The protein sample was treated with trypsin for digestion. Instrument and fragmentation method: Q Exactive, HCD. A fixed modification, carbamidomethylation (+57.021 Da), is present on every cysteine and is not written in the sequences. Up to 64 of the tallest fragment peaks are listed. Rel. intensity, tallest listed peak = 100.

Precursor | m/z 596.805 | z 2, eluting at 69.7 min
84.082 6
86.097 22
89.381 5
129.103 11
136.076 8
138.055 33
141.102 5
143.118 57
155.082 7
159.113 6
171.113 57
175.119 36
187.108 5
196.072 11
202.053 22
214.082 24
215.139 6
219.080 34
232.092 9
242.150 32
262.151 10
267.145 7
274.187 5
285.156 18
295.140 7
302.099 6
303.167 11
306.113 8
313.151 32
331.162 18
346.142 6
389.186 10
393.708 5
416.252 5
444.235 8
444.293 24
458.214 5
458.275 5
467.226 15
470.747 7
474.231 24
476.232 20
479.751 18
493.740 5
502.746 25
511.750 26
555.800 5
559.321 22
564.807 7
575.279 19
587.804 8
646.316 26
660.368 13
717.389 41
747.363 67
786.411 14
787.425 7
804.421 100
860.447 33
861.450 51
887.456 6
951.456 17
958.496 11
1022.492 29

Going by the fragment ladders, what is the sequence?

At charge 2+, a precursor m/z of 596.805 gives a neutral mass of 1191.595 Da.

The y ladder begins at 19.018 (water plus a proton) and is read from the C-terminus:
y1 175.119: +156.101 = R
y2 274.187: +99.068 = V
y4 444.293: +170.106 = a gap that may be A + V, or G + L/I (this step gives no order)
y5 559.321: +115.028 = D
y6 660.368: +101.047 = T
y7 717.389: +57.021 = G
y8 804.421: +87.032 = S
y9 951.456: +147.035 = M(+15.99)
y10 1022.492: +71.036 = A
MH+ exceeds the last y ion by 170.11, corresponding to a gap that may be A + V, or G + L/I (this step gives no order)

The b-ion series, read from the N-terminus, with a start of 1.007 (one proton):
b2 171.113: +170.106 = a gap that may be A + V, or G + L/I (this step gives no order)
b3 242.150: +71.037 = A
b4 389.186: +147.036 = M(+15.99)

Sequence with mass gaps: [gap 170.106]AM(ox)SGTD[gap 170.106]VR.

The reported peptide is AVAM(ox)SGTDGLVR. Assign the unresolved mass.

170.106 = AV (calculated 170.106)
170.106 = GL (calculated 170.106)
Whole peptide: calculated 1191.592 Da, measured 1191.595.

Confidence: 0.99
Labelled peaks: imm. L/I = 86.097, a(2) = 143.118, b(2) = 171.113, y(1) = 175.119, int(AM(ox)) = 219.080, b(3) = 242.150, y(2) = 274.187, int(AM(ox)S) = 306.113, b(4) = 389.186, y(8)-18(2+) = 393.708, y(9)-64(2+) = 444.235, y(4) = 444.293, y(9)-18(2+) = 467.226, y(9)(2+) = 476.232, y(10)-64(2+) = 479.751, y(10)-18(2+) = 502.746, y(10)(2+) = 511.750, y(5) = 559.321, p-64(2+) = 564.807, p-18(2+) = 587.804, y(6) = 660.368, y(7) = 717.389, y(8)-18 = 786.411, y(8) = 804.421, y(9)-64 = 887.456, y(9) = 951.456, y(10)-64 = 958.496, y(10) = 1022.492
Likely also present: GSSVITATPSDR (2+), giving b(3) = 232.092, b(4) = 331.162, y(4) = 474.231, y(5) = 575.279, y(6) = 646.316, y(7) = 747.363, y(8) = 860.447